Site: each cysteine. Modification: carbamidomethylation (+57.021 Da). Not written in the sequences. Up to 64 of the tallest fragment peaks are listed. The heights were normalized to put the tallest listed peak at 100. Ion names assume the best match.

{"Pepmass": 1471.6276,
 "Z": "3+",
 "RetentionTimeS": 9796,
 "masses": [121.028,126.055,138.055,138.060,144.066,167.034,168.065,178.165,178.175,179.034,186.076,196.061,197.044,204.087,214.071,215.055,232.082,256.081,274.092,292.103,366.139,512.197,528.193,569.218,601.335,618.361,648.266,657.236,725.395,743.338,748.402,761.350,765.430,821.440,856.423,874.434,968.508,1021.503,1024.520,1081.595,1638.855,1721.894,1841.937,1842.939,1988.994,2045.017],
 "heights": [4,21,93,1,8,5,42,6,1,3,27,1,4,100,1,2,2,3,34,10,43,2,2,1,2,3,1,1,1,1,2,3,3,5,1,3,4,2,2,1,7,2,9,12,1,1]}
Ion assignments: 618.36 (y5); 765.43 (y6 +F); 648.27 (b6); 761.35 (b7 +L); 874.43 (b8 +I); 1021.50 (b9 +F); 601.34 (y5-NH3); 748.40 (y6-NH3); 743.34 (b7-H2O); 856.42 (b8-H2O); 138.06 (ox HexNAc fragment); 144.07 (ox HexNAc fragment); 168.07 (ox HexNAc-2H2O); 186.08 (ox HexNAc-H2O); 204.09 (ox HexNAc); 274.09 (ox NeuAc-H2O); 292.10 (ox NeuAc); 366.14 (ox HexHexNAc); 512.20 (ox HexHexNAcFuc); 528.19 (ox Hex2HexNAc); 657.24 (ox HexHexNAcNeuAc); 1638.86 (Y0); 1841.94 (Y1); 2045.02 (Y2); 1842.94 (Y1+i)
Peptide call: MTQESALIFPFLNK, glycosylated (about 2774 Da of glycan, composition uncertain)
Confidence: 90%

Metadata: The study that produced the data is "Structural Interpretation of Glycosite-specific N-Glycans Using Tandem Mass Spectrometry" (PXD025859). Sample conditions: organism: Mus musculus; material: brain; treatment: untreated; extract: C18 desalting, MAX then HILIC glycopeptide enrichment. Digestion was done with trypsin. MS/MS on Orbitrap Fusion Lumos, fragmentation by HCD.